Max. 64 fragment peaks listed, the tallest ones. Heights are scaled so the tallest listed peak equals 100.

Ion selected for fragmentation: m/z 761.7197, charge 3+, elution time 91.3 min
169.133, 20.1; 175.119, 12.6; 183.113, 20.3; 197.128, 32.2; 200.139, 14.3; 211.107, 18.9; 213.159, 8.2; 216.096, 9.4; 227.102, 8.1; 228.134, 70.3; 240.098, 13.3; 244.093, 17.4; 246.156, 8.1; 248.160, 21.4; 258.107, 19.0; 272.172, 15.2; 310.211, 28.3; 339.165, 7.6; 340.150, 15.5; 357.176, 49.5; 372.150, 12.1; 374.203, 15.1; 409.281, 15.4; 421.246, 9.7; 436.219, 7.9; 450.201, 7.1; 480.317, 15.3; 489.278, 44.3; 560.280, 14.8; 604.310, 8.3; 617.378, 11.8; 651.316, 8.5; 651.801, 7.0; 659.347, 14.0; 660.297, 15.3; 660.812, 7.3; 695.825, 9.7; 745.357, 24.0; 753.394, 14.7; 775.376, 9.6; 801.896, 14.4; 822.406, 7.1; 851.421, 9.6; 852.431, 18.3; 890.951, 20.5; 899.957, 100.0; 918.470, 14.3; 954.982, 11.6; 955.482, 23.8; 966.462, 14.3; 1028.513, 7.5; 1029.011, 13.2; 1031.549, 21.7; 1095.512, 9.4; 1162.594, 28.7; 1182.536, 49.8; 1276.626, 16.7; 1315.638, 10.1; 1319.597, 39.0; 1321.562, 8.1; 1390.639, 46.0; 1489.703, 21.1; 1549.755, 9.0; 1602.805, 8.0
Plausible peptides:
1. LNEQPVIVAHSENTFDGSGIR (99%)
Modifications: none
Theoretical neutral mass: 2282.1291 Da
Mass error: +3.6 ppm
Bonds covered: 15 of 20
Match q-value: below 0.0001
Neutral mass: 2282.137 Da
Order not fixed by the main ion series: L1-N2, T14-F15, G17-I20
Identified fragments: 169.133 is internal-PV-CO | 175.119 is y1 | 197.128 is internal-PV | 200.139 is a2 | 211.107 is b2-NH3 | 213.159 is internal-VI | 216.096 is internal-NT | 228.134 is b2 | 240.098 is internal-EQ-H2O | 244.093 is internal-NE | 258.107 is internal-EQ | 310.211 is internal-PVI | 339.165 is b3-H2O | 340.150 is b3-NH3 | 357.176 is b3 | 372.150 is internal-NEQ | 409.281 is internal-PVIV | 480.317 is internal-PVIVA | 489.278 is y5 | 604.310 is y6 | 617.378 is internal-PVIVAH | 651.801 is y12-NH3(2+) | 659.347 is b12(2+) | 660.297 is y12(2+) | 695.825 is y13(2+) | 745.357 is y14(2+) | 801.896 is y15(2+) | 851.421 is y16(2+) | 852.431 is y8 | 890.951 is y17-H2O(2+) | 899.957 is y17(2+) | 954.982 is y18-H2O(2+) | 955.482 is y18-NH3(2+) | 966.462 is y9 | 1028.513 is y19(2+) | 1029.011 is y19(2+) 13C | 1095.512 is y10 | 1182.536 is y11 | 1319.597 is y12 | 1390.639 is y13 | 1489.703 is y14 | 1602.805 is y15

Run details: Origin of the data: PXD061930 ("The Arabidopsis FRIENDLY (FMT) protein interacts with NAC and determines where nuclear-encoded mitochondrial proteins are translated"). organism=Arabidopsis thaliana. Recorded for this sample: material: seedlings; time: 8 days growth, 6 h biotin labelling; medium: liquid medium; extract: streptavidin-purified biotinylated proteins, on-bead trypsin digest. Digestion was done with trypsin. MS/MS acquired on Q Exactive Plus.